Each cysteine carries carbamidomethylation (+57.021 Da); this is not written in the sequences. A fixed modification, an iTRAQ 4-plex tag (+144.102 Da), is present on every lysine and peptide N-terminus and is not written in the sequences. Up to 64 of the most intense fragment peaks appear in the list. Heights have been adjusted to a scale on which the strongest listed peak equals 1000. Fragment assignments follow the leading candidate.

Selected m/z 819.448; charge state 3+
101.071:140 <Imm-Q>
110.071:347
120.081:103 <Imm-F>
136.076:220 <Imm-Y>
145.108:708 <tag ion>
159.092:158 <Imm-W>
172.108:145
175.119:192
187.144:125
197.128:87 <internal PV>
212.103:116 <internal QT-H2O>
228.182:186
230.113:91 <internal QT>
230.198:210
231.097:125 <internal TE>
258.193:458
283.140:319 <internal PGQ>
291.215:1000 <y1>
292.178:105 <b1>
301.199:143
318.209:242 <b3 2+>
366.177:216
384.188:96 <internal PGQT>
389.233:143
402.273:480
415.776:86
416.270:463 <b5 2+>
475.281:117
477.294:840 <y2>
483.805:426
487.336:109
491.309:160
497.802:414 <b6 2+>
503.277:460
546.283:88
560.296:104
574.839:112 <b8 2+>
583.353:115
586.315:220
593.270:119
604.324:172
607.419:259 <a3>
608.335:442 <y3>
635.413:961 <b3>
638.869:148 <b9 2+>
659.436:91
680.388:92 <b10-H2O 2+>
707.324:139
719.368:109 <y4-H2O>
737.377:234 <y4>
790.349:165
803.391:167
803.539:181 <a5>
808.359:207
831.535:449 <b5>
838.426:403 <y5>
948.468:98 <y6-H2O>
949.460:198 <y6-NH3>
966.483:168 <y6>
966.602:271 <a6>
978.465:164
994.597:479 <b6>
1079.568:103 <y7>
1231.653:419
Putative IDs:
1) FAKPVYPGQTLQTEMWK | 0.99
Modifications: only the fixed ones | Elemental formula: C107[13C]9H178N25[15N]3O28S | Calculated mass: 2455.3299 Da | Intensity explained: 62% | Backbone bonds with an ion: 13 of 16 | From protein: Peroxisomal multifunctional enzyme type 2 (Hsd17b4, P51660) | Residues: 562-578 | Observed mass: 2455.322 Da | Residues the ladder does not order: A2-K3, P4-V5, P7-G8

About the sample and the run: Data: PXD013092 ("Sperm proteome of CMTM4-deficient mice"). Sample source (organism): Mus musculus. Sample conditions: material: sperm; itraq mix: Cmtm4 knockout and wild type. The proteins had been digested by trypsin. Mass spectrometer: Q Exactive.